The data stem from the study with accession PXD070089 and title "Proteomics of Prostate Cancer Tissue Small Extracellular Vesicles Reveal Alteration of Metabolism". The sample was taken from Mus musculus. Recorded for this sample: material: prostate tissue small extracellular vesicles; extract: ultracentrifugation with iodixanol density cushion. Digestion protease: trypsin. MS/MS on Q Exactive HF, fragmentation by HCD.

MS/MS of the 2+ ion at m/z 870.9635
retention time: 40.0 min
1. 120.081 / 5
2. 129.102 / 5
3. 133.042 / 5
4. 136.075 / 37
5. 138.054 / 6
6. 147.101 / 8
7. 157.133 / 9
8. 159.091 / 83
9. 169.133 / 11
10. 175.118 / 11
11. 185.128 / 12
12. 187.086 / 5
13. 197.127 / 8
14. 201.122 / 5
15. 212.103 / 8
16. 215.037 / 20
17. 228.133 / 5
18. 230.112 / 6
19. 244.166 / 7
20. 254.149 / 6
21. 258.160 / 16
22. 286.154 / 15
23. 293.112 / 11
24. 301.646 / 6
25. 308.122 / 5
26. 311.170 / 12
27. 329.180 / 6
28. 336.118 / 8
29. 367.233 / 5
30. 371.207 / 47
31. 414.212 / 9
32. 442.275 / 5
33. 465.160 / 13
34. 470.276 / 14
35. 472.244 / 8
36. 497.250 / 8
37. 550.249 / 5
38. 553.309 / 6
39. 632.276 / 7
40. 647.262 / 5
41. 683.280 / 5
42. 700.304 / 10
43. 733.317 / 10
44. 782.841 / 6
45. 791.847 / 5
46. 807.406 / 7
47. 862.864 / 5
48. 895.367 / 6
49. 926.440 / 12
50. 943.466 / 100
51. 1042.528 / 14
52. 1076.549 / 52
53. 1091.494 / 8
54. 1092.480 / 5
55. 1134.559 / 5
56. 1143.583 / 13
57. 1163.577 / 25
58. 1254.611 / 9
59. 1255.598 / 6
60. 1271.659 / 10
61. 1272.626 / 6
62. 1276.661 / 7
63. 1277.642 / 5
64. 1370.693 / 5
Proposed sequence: AIWVQTVPLTC[Carbamidomethyl]NNPK (99%)
Modifications: carbamidomethylation on C11 | Formula: C78H125N21O22S | Calculated mass: 1739.9029 Da | Error: +5.5 ppm | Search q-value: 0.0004 | Organism: Mus musculus | Termini: one end was not made by the enzyme | Residues the ladder does not order: A1-I2, P8-L9, P14-K15
Explained peaks: 129.102 = y1-H2O, 133.042 = immonium C(cam), 157.133 = a2, 159.091 = immonium W, 169.133 = VP-CO internal, 185.128 = b2, 197.127 = VP internal, 201.122 = TV internal, 212.103 = NP internal, 228.133 = VQ internal, 230.112 = QT internal, 244.166 = y2, 258.160 = WV-CO internal, 286.154 = WV internal, 311.170 = VQT-H2O internal, 329.180 = VQT internal, 371.207 = b3, 414.212 = WVQ internal, 470.276 = b4, 472.244 = y4, 632.276 = y5, 700.304 = PLTC[Carbamidomethyl]NN internal, 733.317 = y6, 926.440 = y8-NH3, 943.466 = y8, 1042.528 = y9, 1143.583 = y10, 1254.611 = y11-NH3, 1271.659 = y11, 1370.693 = y12